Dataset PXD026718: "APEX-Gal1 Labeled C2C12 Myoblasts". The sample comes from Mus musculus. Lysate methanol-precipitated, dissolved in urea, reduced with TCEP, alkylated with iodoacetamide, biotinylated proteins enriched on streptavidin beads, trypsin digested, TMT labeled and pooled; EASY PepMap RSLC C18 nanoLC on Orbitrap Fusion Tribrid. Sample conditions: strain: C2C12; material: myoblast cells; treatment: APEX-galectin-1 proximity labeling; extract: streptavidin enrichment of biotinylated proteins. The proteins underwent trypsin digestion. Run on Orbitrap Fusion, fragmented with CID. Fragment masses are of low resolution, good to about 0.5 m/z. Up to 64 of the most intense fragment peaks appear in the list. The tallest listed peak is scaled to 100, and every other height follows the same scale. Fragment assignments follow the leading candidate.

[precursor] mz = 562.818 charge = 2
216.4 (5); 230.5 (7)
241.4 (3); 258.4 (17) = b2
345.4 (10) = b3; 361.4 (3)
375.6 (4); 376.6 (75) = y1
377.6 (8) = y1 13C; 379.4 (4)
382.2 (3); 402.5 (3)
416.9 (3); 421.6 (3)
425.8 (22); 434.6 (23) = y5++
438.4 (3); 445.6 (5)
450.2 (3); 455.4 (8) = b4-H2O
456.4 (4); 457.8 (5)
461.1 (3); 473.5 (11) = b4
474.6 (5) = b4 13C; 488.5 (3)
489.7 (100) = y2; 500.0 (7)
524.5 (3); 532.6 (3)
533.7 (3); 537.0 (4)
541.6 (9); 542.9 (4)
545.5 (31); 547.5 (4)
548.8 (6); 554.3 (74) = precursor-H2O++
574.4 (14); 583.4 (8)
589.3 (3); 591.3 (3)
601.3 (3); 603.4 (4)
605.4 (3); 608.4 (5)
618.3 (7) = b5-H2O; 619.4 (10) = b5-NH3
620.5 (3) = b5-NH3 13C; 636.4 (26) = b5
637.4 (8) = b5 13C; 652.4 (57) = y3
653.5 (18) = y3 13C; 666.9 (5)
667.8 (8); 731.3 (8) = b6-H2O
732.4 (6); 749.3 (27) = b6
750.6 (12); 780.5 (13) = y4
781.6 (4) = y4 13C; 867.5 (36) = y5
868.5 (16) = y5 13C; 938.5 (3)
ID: WASQYLK[TMT6plex], 99%
Elemental formula: C51[13C]4H82N11[15N]O13
Calculated monoisotopic mass: 1123.6229 Da
Explained intensity: 71%
Bond coverage: 5 of 6
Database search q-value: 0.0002
Neutral mass: 1123.621 Da
Order taken from the database: W1-A2